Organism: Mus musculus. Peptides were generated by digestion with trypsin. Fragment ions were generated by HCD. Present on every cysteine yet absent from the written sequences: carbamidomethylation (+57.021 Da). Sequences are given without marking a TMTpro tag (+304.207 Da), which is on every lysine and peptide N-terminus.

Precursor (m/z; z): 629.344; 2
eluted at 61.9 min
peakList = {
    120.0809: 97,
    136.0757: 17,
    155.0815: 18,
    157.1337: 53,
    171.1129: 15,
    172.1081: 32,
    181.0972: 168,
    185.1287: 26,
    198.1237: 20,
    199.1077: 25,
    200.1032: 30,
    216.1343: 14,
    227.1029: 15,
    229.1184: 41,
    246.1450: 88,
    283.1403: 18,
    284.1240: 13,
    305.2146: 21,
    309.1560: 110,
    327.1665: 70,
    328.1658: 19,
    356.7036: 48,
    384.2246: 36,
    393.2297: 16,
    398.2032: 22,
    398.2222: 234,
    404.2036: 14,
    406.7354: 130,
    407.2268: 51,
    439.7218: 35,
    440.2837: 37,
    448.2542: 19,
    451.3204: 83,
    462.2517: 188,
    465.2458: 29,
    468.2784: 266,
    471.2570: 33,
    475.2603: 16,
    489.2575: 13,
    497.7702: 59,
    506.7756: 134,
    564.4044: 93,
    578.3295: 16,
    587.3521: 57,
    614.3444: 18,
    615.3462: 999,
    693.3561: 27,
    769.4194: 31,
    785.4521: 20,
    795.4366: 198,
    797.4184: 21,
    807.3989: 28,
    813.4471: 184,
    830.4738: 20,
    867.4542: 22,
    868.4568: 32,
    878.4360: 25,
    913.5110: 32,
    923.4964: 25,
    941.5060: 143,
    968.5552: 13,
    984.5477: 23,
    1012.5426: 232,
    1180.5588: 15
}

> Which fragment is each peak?
ion	m/z
F immonium	120.0809
Y immonium	136.0757
int AL-CO	157.1337
int PT-CO	171.1129
int QA-CO	172.1081
int PT-H2O	181.0972
int AL	185.1287
int PT	199.1077
int QA	200.1032
y2-NH3	229.1184
y2	246.1450
whole tag	305.2146
int PTQ-H2O	309.1560
int PTQ	327.1665
int PTQA	398.2032
a1	440.2837
b1	468.2784
a2	587.3521
b2	615.3462
a4	785.4521
b4-H2O	795.4366
b4	813.4471
a5	913.5110
b5-H2O	923.4964
b5	941.5060
a6	984.5477
b6	1012.5426

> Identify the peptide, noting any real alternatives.
YFPTQALN
Posterior probability: 98%

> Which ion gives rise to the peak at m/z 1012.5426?
Ion: b6. m/z: 1012.5426. Corresponds to the first 6 residues (YFPTQA), charge 1+.

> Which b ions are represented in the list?
b1, b2, b4, b5 and b6.

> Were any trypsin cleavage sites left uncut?
No missed sites.

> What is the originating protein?
ADP/ATP translocase 1 (Slc25a4, P48962), residues 81 to 88; the same sequence is also encoded elsewhere (other genes: 2).